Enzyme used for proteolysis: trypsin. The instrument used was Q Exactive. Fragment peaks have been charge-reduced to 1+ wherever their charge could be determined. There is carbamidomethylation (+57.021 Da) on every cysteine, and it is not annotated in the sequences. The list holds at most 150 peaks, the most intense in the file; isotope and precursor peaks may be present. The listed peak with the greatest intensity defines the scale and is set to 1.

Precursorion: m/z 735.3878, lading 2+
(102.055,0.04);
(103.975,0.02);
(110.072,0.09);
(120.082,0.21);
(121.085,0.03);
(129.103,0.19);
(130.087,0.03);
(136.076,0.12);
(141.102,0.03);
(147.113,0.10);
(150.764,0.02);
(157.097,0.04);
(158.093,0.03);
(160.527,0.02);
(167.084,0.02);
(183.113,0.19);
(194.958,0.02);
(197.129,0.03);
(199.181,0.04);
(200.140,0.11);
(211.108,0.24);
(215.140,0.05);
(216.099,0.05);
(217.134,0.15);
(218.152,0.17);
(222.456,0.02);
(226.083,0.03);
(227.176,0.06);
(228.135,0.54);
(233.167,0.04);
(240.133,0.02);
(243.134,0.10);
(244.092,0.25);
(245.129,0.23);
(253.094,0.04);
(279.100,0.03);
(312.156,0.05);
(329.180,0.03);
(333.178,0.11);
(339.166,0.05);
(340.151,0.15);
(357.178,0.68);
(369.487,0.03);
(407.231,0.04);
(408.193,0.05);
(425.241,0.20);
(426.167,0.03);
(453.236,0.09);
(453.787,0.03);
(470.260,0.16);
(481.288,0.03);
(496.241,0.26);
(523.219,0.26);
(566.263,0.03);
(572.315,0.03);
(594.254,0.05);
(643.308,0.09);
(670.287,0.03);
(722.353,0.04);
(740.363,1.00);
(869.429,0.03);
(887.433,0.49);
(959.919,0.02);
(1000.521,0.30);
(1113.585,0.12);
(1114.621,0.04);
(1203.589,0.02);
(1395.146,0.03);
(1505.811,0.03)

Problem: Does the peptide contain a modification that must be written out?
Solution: Nope.

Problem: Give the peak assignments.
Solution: 102.055 is immonium E | 120.082 is immonium F | 121.085 is immonium F isotope | 129.103 is y1-H2O | 130.087 is y1-NH3 | 136.076 is immonium Y | 147.113 is y1 | 199.181 is int. IL-CO | 200.140 is a2 | 211.108 is b2-NH3 | 215.140 is int. EI-CO | 216.099 is int. NE-CO | 217.134 is int. FP-CO | 218.152 is y2 | 226.083 is int. NE-H2O | 227.176 is int. IL | 228.135 is b2 | 243.134 is int. EI | 244.092 is int. NE | 245.129 is int. FP | 279.100 is int. YD | 329.180 is a3 | 333.178 is y3 | 339.166 is b3-H2O | 340.151 is b3-NH3 | 357.178 is b3 | 408.193 is int. PFY | 426.167 is int. FYD | 453.236 is b4-NH3 | 470.260 is b4 | 496.241 is y4 | 523.219 is int. PFYD | 594.254 is int. PFYDA | 643.308 is y5 | 722.353 is y6-H2O | 740.363 is y6 | 869.429 is y7-H2O | 887.433 is y7 | 1000.521 is y8

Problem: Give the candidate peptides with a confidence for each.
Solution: LNEILFPFYDAK
How sure: 0.99

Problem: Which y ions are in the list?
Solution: y1, y2, y3, y4, y5, y6, y7 and y8.